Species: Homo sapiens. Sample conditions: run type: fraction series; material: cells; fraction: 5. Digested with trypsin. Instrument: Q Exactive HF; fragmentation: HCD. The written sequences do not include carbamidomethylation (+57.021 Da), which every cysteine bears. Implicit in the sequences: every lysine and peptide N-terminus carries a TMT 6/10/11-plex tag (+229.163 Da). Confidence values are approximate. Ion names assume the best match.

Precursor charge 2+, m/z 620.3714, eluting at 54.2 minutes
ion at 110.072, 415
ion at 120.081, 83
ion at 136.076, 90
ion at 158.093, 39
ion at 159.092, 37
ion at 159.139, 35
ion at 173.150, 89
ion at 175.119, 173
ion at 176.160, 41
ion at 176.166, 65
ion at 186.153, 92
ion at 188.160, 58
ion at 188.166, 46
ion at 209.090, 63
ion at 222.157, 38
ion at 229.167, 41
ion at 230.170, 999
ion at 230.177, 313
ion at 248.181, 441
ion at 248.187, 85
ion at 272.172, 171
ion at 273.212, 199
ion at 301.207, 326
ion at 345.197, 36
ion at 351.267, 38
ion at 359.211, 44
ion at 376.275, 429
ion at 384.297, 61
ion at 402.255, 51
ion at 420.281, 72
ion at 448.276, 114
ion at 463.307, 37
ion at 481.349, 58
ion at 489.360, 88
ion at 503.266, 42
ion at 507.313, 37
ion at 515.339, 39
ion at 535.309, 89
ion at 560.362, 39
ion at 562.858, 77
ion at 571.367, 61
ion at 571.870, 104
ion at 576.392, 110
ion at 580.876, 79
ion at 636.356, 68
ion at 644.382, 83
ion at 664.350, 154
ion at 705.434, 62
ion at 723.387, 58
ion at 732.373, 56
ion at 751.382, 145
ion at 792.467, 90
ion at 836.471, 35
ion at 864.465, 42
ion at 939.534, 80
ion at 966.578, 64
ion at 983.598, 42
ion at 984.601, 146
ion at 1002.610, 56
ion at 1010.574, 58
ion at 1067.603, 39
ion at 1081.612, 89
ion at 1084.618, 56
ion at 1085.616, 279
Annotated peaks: y1 = 376.275, y2 = 489.360, y3 = 576.392, y4 = 705.434, y5 = 792.467, y6 = 939.534, b1 = 301.207, b2 = 448.276, b3 = 535.309, b4 = 664.350, b5 = 751.382, b6 = 864.465, a1 = 273.212, a2 = 420.281, a3 = 507.313, a4 = 636.356, a5 = 723.387, a6 = 836.471, imm F = 120.081, intact tag = 230.170
Potential peptides:
#1 AFSESLK (firm)
PTMs: only the fixed ones
Theoretical neutral mass: 1238.7276 Da
Error: +0.5 ppm
Matched intensity: 45%
Bonds covered: 6 of 6
From protein: Dimethyladenosine transferase 1, mitochondrial (TFB1M, Q8WVM0)
Location: 120-126